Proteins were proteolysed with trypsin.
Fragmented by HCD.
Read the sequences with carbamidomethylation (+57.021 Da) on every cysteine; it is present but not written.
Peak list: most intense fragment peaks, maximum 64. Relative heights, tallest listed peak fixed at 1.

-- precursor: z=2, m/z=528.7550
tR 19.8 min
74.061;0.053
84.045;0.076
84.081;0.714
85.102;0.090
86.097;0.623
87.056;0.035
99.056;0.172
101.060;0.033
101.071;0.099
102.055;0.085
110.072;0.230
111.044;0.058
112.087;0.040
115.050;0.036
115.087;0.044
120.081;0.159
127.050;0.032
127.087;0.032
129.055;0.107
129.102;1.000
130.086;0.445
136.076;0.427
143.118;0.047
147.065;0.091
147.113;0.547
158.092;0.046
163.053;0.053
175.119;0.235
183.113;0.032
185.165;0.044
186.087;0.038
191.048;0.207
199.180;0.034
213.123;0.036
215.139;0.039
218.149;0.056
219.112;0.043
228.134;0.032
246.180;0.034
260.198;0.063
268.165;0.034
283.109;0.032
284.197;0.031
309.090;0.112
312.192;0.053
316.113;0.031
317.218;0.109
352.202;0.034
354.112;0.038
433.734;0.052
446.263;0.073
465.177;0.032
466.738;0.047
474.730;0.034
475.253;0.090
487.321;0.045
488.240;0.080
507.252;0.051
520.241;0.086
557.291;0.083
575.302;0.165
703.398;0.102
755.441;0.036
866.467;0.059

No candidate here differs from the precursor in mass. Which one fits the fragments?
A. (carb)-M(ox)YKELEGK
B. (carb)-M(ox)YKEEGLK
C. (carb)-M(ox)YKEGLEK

Choice B, (carb)-M(ox)YKEEGLK.

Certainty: almost certain, 99%
Fragment ions: 84.05 imm. E-H2O; 84.08 imm. K-NH3; 86.10 imm. L/I; 102.06 imm. E; 129.10 y1-H2O; 130.09 y1-NH3; 136.08 imm. Y; 147.11 y1; 163.05 a1; 191.05 b1; 260.20 y2; 316.11 internal-EEG; 317.22 y3; 352.20 y6++; 354.11 b2; 433.73 y7++; 446.26 y4; 465.18 b3-NH3; 520.24 precursor-NH3++; 557.29 y5-H2O; 575.30 y5; 703.40 y6; 866.47 y7